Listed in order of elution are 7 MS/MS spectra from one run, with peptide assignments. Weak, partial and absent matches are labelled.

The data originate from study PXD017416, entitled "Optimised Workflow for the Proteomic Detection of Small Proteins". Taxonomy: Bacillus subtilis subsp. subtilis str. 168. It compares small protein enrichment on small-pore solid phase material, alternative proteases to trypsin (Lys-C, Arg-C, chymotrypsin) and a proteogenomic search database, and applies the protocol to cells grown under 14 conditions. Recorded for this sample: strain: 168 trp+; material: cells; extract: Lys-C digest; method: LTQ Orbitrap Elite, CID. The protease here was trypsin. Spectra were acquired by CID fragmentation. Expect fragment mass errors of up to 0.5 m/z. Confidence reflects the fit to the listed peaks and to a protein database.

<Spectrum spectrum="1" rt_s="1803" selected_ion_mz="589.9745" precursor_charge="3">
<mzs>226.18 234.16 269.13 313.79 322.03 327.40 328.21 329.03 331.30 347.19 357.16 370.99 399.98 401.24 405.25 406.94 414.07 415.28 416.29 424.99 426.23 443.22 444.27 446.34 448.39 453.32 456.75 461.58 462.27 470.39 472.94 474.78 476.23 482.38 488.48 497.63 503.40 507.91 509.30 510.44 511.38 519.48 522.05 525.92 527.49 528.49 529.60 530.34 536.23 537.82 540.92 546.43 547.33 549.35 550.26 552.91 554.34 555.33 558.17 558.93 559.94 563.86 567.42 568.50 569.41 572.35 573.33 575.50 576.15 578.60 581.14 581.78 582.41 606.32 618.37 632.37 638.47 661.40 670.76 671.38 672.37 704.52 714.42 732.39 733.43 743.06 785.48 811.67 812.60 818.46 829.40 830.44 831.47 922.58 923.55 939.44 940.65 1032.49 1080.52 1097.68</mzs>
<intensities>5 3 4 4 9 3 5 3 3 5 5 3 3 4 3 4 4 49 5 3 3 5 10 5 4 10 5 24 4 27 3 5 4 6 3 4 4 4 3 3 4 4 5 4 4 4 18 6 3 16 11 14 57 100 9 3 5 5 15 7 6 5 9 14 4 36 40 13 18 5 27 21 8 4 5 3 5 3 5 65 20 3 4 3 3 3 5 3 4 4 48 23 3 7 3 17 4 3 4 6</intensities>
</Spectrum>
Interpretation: TDRNALPK[Carbamyl]PNAAQSGGK (0.85)
Formula: C72H122N26O26
Bond coverage: 7 of 16
Species: Bacillus subtilis
Measured neutral mass: 1766.902 Da
Residues the ladder does not order: T1-A5, P7-K8, Q13-K17
What each peak is:
* 549.35 = y_11^2+
* 671.38 = b_6
* 547.33 = y_6
* 415.28 = y_9^2+
* 829.40 = y_9
* 470.39 = b_8^2+
* 830.44 = y_9 iso1
* 672.37 = b_6 iso1
* 576.15 = b_10^2+
* 939.44 = b_8
* 558.17 = b_5
* 618.37 = y_7
* 476.23 = y_5
* 732.39 = y_8

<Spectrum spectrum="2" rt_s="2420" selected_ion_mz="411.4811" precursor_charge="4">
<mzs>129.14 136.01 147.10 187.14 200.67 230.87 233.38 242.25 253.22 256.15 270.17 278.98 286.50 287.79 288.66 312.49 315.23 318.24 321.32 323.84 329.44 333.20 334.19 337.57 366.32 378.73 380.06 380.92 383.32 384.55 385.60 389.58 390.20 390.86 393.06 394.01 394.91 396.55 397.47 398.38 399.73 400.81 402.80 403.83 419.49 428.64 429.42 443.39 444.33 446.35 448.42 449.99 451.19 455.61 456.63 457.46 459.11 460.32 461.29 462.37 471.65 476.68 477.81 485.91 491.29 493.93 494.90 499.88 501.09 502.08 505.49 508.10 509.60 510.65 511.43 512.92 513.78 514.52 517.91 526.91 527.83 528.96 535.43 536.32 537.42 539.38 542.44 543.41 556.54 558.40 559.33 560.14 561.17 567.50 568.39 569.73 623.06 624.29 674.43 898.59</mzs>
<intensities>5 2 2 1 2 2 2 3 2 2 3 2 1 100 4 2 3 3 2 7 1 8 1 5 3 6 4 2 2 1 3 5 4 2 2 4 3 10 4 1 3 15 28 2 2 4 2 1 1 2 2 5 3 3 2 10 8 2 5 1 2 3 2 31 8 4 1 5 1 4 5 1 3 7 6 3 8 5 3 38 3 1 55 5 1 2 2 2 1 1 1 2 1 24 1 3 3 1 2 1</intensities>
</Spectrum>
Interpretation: K[Carbamyl]KPEDTIVDIKGEK (0.40) / [Carbamyl]-KKPEDTIVDIKGEK (0.35) / KK[Carbamyl]PEDTIVDIKGEK (0.10)
The site of the modification is ambiguous.
Species: Bacillus subtilis
Measured neutral mass: 1641.895 Da
What each peak is under the best match:
* 287.79 = y_5^2+
* 535.43 = b_9^2+
* 333.20 = y_3
* 461.29 = y_4
* 462.37 = y_4 iso1

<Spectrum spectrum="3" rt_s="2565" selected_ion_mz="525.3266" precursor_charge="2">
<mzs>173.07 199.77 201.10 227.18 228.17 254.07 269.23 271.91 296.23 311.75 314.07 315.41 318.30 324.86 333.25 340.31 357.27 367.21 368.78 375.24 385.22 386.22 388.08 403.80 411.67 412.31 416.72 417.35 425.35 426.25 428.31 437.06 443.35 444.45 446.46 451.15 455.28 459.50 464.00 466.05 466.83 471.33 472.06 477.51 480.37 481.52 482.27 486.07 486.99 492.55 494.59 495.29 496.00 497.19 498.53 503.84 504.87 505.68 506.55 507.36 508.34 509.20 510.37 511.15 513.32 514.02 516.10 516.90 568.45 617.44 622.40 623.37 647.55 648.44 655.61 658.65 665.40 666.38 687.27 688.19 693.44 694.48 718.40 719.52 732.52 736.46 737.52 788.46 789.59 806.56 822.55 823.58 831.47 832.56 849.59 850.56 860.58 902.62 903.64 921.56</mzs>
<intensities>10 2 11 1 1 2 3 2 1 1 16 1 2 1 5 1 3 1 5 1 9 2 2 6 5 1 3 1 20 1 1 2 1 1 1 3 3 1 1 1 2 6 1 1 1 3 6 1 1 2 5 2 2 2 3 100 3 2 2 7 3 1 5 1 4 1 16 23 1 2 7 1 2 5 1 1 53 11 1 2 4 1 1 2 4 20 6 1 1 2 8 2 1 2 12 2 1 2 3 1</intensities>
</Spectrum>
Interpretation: SLLAPLHK[Carbamyl]K (0.90)
Formula: C48H84N14O12
Bond coverage: 7 of 8
Species: Bacillus subtilis
Measured neutral mass: 1048.639 Da
Residues the ladder does not order: S1-L2
What each peak is:
* 665.40 = y_5
* 425.35 = y_7^2+
* 736.46 = y_6
* 314.07 = b_3
* 516.10 = parent-H2O^2+
* 849.59 = y_7
* 201.10 = b_2
* 666.38 = y_5 iso1
* 173.07 = a_2
* 385.22 = b_4
* 737.52 = y_6 iso1
* 482.27 = b_5
* 368.78 = y_6^2+
* 333.25 = y_5^2+
* 648.44 = y_5-NH3
* 732.52 = b_7
* 903.64 = b_8
* 357.27 = a_4
* 455.28 = y_3
* 832.56 = y_7-NH3
* 318.30 = y_2
* 850.56 = y_7 iso1
* 386.22 = b_4 iso1

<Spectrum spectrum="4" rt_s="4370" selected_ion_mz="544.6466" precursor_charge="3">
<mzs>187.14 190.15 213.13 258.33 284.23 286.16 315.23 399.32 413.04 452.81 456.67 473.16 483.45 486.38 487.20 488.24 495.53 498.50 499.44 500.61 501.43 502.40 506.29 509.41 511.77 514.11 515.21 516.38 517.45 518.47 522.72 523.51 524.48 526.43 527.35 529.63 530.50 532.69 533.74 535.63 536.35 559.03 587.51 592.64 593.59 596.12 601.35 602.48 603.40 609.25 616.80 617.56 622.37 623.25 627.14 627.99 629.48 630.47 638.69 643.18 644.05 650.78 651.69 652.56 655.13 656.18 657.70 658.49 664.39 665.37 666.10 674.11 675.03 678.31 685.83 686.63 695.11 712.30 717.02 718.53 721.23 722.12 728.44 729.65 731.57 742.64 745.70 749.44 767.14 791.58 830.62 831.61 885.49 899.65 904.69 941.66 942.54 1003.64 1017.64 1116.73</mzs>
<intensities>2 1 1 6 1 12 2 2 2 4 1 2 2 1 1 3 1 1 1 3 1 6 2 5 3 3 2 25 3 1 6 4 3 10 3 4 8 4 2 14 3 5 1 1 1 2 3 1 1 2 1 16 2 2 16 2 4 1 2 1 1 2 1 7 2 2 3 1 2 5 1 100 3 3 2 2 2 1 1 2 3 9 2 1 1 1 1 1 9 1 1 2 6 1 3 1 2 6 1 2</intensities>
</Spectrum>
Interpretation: unidentified
Measured neutral mass: 1630.918 Da

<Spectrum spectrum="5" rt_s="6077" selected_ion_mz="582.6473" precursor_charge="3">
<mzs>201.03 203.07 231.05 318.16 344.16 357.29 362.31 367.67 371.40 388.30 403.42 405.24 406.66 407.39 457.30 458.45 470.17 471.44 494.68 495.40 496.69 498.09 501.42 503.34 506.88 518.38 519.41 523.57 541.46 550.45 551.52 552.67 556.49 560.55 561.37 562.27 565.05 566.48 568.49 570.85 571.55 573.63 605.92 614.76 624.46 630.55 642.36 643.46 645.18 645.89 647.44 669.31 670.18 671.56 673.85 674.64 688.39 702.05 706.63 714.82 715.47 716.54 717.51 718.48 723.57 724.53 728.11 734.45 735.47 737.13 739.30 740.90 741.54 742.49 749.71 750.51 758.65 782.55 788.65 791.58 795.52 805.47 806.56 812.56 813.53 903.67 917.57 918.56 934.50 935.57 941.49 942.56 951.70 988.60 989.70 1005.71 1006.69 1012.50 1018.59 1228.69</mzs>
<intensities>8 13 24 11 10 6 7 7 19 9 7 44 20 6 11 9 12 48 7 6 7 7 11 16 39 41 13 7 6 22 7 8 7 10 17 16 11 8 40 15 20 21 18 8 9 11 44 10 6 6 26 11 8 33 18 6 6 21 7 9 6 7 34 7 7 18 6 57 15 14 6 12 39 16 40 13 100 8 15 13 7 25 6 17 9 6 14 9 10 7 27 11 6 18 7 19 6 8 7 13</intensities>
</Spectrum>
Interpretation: TELINAVAEASELSK[Carbamyl]K (0.90)
Formula: C74H128N20O28
Bond coverage: 12 of 15
Species: Bacillus subtilis
Measured neutral mass: 1744.920 Da
Residues the ladder does not order: T1-E2, N5-A6, K15-K16
What each peak is:
* 758.65 = y_14^2+
* 734.45 = y_6
* 471.44 = b_9^2+
* 642.36 = b_6
* 405.24 = y_3
* 518.38 = y_4
* 506.88 = b_10^2+
* 741.54 = b_7
* 671.56 = b_13^2+
* 941.49 = b_9
* 647.44 = y_5
* 805.47 = y_7
* 231.05 = b_2
* 550.45 = b_11^2+
* 702.05 = y_13^2+
* 1005.71 = y_9
* 605.92 = b_12-H2O^2+
* 812.56 = b_8
* 503.34 = y_9^2+
* 742.49 = b_7 iso1
* 735.47 = y_6 iso1
* 519.41 = y_4 iso1
* 791.58 = b_15-H2O^2+
* 1228.69 = b_12
* 203.07 = a_2 or y_3^2+
* 942.56 = b_9 iso1
* 457.30 = b_4
* 318.16 = y_2
* 643.46 = b_6 iso1
* 344.16 = b_3
* 934.50 = y_8
* 624.46 = b_6-H2O
* 714.82 = b_14^2+
* 813.53 = b_8 iso1
* 388.30 = y_3-NH3
* 1012.50 = b_10
* 614.76 = b_12^2+
* 403.42 = y_7^2+
* 806.56 = y_7 iso1
* 541.46 = b_11-H2O^2+
* 1006.69 = y_9 iso1

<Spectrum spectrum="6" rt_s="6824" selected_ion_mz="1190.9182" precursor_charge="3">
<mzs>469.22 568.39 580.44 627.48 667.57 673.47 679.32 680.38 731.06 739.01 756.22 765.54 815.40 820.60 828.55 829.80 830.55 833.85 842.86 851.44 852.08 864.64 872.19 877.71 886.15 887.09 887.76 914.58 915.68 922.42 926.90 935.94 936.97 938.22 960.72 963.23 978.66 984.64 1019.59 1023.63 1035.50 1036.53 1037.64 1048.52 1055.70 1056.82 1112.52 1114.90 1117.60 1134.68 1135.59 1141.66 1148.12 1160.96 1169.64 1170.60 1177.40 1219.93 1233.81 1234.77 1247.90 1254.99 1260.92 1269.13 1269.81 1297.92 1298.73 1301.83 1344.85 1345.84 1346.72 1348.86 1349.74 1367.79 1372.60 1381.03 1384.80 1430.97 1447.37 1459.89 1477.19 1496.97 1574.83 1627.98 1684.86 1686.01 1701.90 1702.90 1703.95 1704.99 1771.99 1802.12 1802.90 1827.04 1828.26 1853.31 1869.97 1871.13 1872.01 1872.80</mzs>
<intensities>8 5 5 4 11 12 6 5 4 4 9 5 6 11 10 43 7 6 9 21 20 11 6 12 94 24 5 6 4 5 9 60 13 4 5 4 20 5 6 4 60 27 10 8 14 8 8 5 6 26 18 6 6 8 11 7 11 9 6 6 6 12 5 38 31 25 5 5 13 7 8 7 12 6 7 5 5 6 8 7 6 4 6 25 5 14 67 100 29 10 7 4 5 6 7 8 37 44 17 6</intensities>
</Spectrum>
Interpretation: [Carbamyl]-AVVQIHHGGIEC[Carbamidomethyl]PSELVPQQDVVGPSDVFDNGK (0.25)
Measured neutral mass: 3569.733 Da
What each peak is:
* 886.15 = b_16^2+
* 1701.90 = y_16
* 1035.50 = y_10
* 935.94 = b_17^2+
* 1871.13 = b_17 iso1
* 829.80 = b_15^2+
* 1269.13 = b_23^2+
* 1869.97 = b_17
* 1036.53 = y_10 iso1
* 1134.68 = y_11
* 851.44 = y_16^2+
* 978.66 = y_9
* 1135.59 = y_11 iso1
* 1055.70 = b_10
* 1344.85 = b_12
* 1169.64 = b_21^2+
* 828.55 = b_7
* 926.90 = b_26^3+ or b_17-H2O^2+
* 842.86 = y_16-H2O^2+ or y_16-NH3^2+
* 1056.82 = b_10 iso1
* 1348.86 = y_13
* 1233.81 = y_12
* 679.32 = y_6
* 580.44 = y_5
* 739.01 = y_14^2+

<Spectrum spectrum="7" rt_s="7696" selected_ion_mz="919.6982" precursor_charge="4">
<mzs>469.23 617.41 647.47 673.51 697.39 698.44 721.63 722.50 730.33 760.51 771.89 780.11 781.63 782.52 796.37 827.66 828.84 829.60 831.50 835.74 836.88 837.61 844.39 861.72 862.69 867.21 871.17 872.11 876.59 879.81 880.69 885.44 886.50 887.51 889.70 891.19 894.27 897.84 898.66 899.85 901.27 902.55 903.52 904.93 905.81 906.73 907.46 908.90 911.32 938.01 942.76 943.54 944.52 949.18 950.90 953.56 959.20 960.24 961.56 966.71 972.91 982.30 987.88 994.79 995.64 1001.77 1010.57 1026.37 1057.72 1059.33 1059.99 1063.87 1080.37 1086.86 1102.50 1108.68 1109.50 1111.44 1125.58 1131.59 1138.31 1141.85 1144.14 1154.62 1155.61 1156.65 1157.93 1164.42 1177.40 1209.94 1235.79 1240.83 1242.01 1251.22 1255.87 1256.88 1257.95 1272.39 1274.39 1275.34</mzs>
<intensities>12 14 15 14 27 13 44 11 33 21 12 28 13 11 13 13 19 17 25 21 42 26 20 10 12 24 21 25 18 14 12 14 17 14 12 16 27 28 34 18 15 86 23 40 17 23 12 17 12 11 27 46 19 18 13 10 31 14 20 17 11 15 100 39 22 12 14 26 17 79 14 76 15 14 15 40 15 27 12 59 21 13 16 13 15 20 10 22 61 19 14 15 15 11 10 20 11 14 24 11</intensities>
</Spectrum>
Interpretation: QGVSDLDGRTVESDVEALMNVNRDNEALNSEAVK via the M+1 peak (0.98)
Formula: C149H248N46O60S
Bond coverage: 10 of 33
Species: Bacillus subtilis
Measured neutral mass: 3674.764 Da (M+1 peak)
Residues the ladder does not order: Q1-D5, L6-D7, G8-V11, E12-E16, N20-E26, N29-K34
What each peak is:
* 987.88 = y_27^3+
* 902.55 = y_16^2+
* 1059.33 = y_19^2+ or b_20^2+
* 1063.87 = y_29^3+
* 836.88 = y_15^2+
* 1108.68 = y_20^2+ or b_21^2+
* 994.79 = y_18^2+
* 730.33 = b_14^2+ or y_13^2+
* 959.20 = y_17^2+
* 780.11 = b_15^2+ or y_14^2+
* 831.50 = y_8
* 1274.39 = y_23^2+
* 760.51 = y_7
* 647.47 = y_6
* 469.23 = b_5-H2O